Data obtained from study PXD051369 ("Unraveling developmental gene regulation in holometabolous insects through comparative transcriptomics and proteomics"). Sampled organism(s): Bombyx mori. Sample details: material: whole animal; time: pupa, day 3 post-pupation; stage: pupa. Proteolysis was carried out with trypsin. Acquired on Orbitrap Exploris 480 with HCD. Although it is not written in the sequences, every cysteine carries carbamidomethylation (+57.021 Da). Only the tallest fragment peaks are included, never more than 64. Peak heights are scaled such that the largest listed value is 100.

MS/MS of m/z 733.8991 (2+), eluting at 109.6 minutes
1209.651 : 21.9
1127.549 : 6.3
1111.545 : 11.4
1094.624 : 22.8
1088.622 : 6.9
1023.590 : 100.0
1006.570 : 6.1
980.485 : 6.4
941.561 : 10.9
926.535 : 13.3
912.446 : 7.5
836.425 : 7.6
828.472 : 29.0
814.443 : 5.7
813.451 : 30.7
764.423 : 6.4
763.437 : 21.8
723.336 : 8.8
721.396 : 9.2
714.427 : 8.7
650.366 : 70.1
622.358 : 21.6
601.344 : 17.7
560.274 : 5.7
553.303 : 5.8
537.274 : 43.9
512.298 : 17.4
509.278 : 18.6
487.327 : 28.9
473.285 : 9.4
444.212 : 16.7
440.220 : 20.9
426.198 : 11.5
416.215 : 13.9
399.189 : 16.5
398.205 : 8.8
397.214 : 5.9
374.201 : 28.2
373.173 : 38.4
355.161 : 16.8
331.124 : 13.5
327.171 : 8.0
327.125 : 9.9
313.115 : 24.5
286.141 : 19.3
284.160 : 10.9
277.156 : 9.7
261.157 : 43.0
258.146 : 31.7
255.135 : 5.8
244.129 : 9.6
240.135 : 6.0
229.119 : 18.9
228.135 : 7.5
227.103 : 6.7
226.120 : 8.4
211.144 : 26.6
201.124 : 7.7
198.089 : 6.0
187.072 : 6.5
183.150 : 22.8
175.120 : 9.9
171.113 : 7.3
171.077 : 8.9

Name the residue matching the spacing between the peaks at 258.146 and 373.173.
A gap of 115.027 fits aspartate (D), residue mass 115.027.

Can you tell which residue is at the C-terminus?
Residue: lysine (K).

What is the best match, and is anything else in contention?
SGLDAPLYYLINK
Estimated probability: 99%

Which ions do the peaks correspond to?
240.14 (b3-H2O), 244.13 (y2-NH3), 258.15 (b3), 261.16 (y2), 286.14 (internal-GLD), 355.16 (b4-H2O), 373.17 (b4), 416.22 (a5), 426.20 (b5-H2O), 440.22 (internal-LYY), 444.21 (b5), 487.33 (y4), 512.30 (y8^2), 537.27 (internal-PLYY), 553.30 (internal-LYYL), 763.44 (internal-PLYYLI), 813.45 (y6), 926.54 (y7), 980.49 (b9), 1006.57 (y8-NH3), 1023.59 (y8), 1094.62 (y9), 1209.65 (y10)

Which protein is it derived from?
Transferrin (692564, O97158), residues 486 to 498.

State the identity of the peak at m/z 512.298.
At m/z 512.298: y8^2, corresponding to the last 8 residues (PLYYLINK), charge 2+.